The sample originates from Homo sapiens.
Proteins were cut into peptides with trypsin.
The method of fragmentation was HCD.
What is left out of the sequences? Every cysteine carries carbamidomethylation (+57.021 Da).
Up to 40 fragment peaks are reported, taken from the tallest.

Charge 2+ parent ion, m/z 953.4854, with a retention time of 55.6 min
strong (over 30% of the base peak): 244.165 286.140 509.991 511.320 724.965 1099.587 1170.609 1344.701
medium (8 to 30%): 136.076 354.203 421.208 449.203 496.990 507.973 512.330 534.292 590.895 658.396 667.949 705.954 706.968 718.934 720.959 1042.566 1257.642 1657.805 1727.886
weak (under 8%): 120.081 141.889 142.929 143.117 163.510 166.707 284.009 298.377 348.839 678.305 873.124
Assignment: GLDYLSSAGPEASFPGLPK (high)
Formula: C87H132N20O28
Calculated monoisotopic mass: 1904.9520 Da
Explained intensity: 56%
Cleavages seen: 10 of 18
Precursor neutral mass: 1904.956 Da
Fragment matches: immonium F 120.08 | immonium Y 136.08 | a2 143.12 | y2 244.17 | b3 286.14 | a4 421.21 | b4 449.20 | y5 511.32 | y6 658.40 | y10 1042.57 | y11 1099.59 | y12 1170.61 | y13 1257.64 | y14 1344.70